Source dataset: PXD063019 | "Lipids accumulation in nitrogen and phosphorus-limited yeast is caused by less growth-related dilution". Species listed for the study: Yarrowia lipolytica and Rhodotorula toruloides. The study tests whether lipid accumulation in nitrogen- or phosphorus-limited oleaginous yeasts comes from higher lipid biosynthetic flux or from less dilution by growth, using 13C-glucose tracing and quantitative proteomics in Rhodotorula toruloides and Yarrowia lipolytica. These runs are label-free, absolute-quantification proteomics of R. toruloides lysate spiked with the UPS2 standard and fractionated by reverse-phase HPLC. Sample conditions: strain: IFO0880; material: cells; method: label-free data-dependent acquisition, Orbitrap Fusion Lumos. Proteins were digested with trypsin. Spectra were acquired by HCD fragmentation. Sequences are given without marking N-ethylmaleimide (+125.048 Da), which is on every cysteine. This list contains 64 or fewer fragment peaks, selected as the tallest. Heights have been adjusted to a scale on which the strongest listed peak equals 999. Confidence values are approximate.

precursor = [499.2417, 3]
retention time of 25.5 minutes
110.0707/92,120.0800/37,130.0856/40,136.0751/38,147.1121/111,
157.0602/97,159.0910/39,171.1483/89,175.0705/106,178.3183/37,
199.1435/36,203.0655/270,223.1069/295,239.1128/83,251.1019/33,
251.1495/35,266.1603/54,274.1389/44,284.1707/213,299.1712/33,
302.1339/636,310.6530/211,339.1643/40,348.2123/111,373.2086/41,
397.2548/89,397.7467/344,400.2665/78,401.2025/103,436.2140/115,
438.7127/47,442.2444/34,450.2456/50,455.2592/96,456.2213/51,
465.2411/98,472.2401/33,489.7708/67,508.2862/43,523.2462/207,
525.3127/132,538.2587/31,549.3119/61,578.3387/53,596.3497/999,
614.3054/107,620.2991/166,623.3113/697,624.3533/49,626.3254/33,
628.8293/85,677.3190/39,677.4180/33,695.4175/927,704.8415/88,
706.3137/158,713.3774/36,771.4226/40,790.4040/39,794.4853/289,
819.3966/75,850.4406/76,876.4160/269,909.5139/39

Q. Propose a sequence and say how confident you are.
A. SYSRPDLGPSSSSR
Certainty: very strong, 99%

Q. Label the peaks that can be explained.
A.
136.0751,imm. Y
223.1069,a2
251.1019,b2
310.6530,y6(2+)
339.1643,y7(2+)
436.2140,y4
438.7127,b8(2+)
456.2213,int SRPD
523.2462,y5
614.3054,y12-H2O(2+)
620.2991,y6
623.3113,y12(2+)
677.3190,y7
704.8415,y13(2+)
706.3137,b6
790.4040,y8
819.3966,b7
876.4160,b8
Probably co-isolated: SDVVAQIHK (2+, m/z 498.78): y1 147.1121, b2 203.0655, y2 284.1707, b3 302.1339, y3 397.2548, b4 401.2025, b5 472.2401, y4 525.3127, y5 596.3497, y6 695.4175, b7 713.3774, y7 794.4853, b8 850.4406, y8 909.5139